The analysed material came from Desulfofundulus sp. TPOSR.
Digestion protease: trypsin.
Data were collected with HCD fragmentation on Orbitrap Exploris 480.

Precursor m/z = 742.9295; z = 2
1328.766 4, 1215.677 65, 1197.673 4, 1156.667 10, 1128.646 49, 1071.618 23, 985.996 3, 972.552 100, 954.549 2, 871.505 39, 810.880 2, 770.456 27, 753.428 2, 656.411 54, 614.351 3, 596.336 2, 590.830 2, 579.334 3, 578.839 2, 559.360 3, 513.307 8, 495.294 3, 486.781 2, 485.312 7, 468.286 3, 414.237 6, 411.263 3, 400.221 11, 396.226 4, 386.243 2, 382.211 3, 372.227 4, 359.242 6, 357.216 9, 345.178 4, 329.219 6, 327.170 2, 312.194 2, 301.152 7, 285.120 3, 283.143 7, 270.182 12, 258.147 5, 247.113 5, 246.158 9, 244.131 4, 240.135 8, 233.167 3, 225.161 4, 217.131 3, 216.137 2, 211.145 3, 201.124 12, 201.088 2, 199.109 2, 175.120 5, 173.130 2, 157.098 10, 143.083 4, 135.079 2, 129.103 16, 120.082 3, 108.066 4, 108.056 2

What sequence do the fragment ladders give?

Precursor neutral mass is 1483.844 Da (m/z 742.9295, charge state 2+).

The y ions, taken from the C-terminus, build up from water plus a proton (19.018):
y1 175.120: +156.102 = R
y2 246.158: +71.038 = A
y3 359.242: +113.084 = L/I
y5 559.360: +200.118 = a mass that would fit L/I + S, or T + V
y6 656.411: +97.051 = P
y7 770.456: +114.045 = N
y8 871.505: +101.049 = T
y9 972.552: +101.047 = T
y10 1071.618: +99.066 = V
y11 1128.646: +57.028 = G
y12 1215.677: +87.031 = S
y13 1328.766: +113.089 = L/I
Last y ion to whole peptide (MH+): 156.09 = a mass that would fit R, or G + V

b ladder as read from the N-terminus, with a proton (1.007) as the base:
b? 157.098: +156.091 = a mass that would fit R, or G + V
b? 270.182: +113.084 = L/I
b? 357.216: +87.034 = S
b? 414.237: +57.021 = G
b? 513.307: +99.070 = V
b? 614.351: +101.044 = T

These steps get as far as [156.091 Da]LSGVTTNP[200.118 Da]LAR, leaving the gaps open. L stands for leucine or isoleucine, which have the same mass.

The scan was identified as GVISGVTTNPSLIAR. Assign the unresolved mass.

Gap 156.091 -> GV (156.090)
Gap 200.118 -> SL (200.116)
The whole peptide comes to 1483.836 Da, against 1483.844 measured.

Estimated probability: 99%
Assignments: 175.120 is y1 | 246.158 is y2 | 359.242 is y3 | 559.360 is y5 | 656.411 is y6 | 770.456 is y7 | 871.505 is y8 | 972.552 is y9 | 486.781 is y9^2+ | 1071.618 is y10 | 1128.646 is y11 | 1215.677 is y12 | 1328.766 is y13 | 157.098 is b2 | 270.182 is b3 | 357.216 is b4 | 414.237 is b5 | 513.307 is b6 | 614.351 is b7 | 753.428 is y7-17 | 954.549 is y9-18 | 1197.673 is y12-18 | 396.226 is b5-18 | 495.294 is b6-18 | 129.103 is a2 | 329.219 is a4 | 386.243 is a5 | 485.312 is a6 | 173.130 is int(IS-28) | 201.124 is int(IS) | 240.135 is int(ISG-18) | 244.131 is int(SGV) | 258.147 is int(ISG) | 345.178 is int(SGVT) | 411.263 is int(PSLI)